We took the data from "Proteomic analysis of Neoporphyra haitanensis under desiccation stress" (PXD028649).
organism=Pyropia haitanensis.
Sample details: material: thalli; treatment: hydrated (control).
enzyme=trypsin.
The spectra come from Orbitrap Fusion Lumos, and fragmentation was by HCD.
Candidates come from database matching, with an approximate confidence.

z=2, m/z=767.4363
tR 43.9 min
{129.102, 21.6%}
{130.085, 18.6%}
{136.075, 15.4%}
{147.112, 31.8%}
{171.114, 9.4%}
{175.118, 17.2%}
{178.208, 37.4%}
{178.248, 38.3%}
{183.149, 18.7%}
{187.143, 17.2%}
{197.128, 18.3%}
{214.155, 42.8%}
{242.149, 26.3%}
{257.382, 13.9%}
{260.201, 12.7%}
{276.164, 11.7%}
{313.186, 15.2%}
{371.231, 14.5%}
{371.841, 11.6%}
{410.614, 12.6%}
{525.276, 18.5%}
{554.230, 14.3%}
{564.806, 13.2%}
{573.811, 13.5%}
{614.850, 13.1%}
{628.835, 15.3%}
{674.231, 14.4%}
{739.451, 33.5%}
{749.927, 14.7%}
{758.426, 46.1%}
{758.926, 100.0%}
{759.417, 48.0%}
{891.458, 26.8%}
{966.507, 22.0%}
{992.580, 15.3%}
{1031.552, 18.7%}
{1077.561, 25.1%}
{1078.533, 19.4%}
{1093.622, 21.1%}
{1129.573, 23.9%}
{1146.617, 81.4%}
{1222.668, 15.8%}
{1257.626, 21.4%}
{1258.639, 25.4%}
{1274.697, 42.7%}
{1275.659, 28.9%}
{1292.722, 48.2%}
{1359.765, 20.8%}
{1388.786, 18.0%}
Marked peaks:
147.112: y1
260.201: y2
992.580: y8
1093.622: y9
1292.722: y11
242.149: b2
313.186: b3
1146.617: b10
129.102: y1-H2O
130.085: y1-NH3
371.231: y3-NH3
1274.697: y11-H2O
1388.786: y12-NH3
525.276: b5-NH3
1129.573: b10-NH3
1257.626: b11-NH3
214.155: a2
758.426: p-H2O 2+
758.926: p-NH3 2+
1258.639: b11-NH3 13C
Peptide call: QLAQTQIIIDQIK with a sodium ion in place of a proton (+21.982 Da) (unlocalised), probable, 90%